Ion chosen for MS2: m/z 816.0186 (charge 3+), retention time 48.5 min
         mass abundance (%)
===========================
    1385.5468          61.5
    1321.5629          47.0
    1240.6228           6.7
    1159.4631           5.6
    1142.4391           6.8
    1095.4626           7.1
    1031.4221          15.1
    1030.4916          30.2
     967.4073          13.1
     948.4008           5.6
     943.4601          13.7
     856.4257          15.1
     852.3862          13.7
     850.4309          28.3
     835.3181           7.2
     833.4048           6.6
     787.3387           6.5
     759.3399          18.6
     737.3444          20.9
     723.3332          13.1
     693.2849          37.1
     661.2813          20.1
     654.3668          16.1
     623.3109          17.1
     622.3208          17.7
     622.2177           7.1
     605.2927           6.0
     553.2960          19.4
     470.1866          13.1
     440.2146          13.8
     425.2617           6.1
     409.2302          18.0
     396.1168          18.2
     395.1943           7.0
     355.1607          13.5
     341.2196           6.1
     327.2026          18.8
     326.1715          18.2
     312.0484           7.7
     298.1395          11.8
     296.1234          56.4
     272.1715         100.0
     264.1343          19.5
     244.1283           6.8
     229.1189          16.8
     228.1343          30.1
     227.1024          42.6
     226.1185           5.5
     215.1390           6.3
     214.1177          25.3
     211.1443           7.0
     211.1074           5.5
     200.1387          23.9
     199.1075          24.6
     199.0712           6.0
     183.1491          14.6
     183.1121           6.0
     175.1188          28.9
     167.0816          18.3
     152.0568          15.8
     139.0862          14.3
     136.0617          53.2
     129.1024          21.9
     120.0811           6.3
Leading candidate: LDS[+79.9663]PEVNIIPEQDEC[+57.0215]M[+15.9949]AHPR, 0.99
Theoretical neutral mass: 2445.0342 Da; Cleavages seen: 12 of 19; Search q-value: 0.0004; From protein: NK-tumor recognition protein (Nktr, P30415); Residues: 1146-1165
Fragment annotation:
y2	272.1715
y11	1385.5468
y11-CH4SO	1321.5629
y11++	693.2849
y1	175.1188
b8-H3PO4	850.4309
b7-H3PO4	737.3444
y11-CH4SO++	661.2813
PEVNI internal	553.2960
VNI internal	327.2026
PEV internal	326.1715
b3	396.1168
y3	409.2302
b6-H3PO4	623.3109
b2	229.1189
y8	1031.4221
PEVN internal	440.2146
PEQ internal	355.1607
y6-CH4SO	723.3332
PEQD internal	470.1866
y8-CH4SO	967.4073
b3-H3PO4	298.1395
b7	835.3181
y9-CH4SO	1095.4626
b5	622.2177
b4-H3PO4	395.1943
y9-NH3	1142.4391
y6	787.3387
NII internal	341.2196
y9	1159.4631
b8	948.4008
b2-H2O	211.1074

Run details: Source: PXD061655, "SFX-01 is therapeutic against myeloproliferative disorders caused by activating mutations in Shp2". The sample was obtained from Mus musculus. Sample details: material: CD11b+ myeloid bone marrow cells; genotype: Ptpn11 D61G heterozygous; time: 2 h; medium: serum-free medium; extract: TiO2-enriched phosphopeptides. The proteins were cleaved with trypsin. Data were collected on Q Exactive.